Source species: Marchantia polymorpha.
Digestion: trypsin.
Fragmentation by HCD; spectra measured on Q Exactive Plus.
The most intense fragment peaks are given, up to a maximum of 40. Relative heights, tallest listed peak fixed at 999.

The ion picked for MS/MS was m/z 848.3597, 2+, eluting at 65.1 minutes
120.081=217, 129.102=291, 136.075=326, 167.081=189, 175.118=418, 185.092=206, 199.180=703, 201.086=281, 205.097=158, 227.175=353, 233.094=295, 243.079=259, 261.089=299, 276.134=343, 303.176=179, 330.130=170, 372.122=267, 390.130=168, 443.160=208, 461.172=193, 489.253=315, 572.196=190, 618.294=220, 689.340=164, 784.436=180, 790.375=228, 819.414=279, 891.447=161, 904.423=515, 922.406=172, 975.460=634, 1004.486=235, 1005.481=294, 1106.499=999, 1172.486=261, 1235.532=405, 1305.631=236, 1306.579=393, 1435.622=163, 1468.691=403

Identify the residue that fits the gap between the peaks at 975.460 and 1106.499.
Taking the difference yields 131.039, in agreement with methionine (M), residue mass 131.040.

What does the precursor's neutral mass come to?
Mass (neutral) 1694.705 Da, computed as (m/z − 1.00728) × 2.

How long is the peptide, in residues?
It contains 14 residues.

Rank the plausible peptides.
EMEAEMANTAEWQR
Confidence: 0.99

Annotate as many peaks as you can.
y1+ at 175.12, internal EA at 201.09, a2+ at 233.09, b2-H2O+ at 243.08, b2+ at 261.09, y2+ at 303.18, internal EAE at 330.13, b3-H2O+ at 372.12, b3+ at 390.13, b4-H2O+ at 443.16, b4+ at 461.17, y3+ at 489.25, b5-H2O+ at 572.20, y4+ at 618.29, y5+ at 689.34, y6+ at 790.38, y7+ at 904.42, y8+ at 975.46, y9+ at 1106.50, y10+ at 1235.53, y11+ at 1306.58, y12+ at 1435.62

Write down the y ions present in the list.
y1, y2, y3, y4, y5, y6, y7, y8, y9, y10, y11 and y12.

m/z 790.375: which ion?
The peak at m/z 790.375 belongs to y6+, i.e. the last 6 residues (TAEWQR), charge 1+.

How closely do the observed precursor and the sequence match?
The theoretical m/z is 848.3587, which gives an error of +1.2 ppm.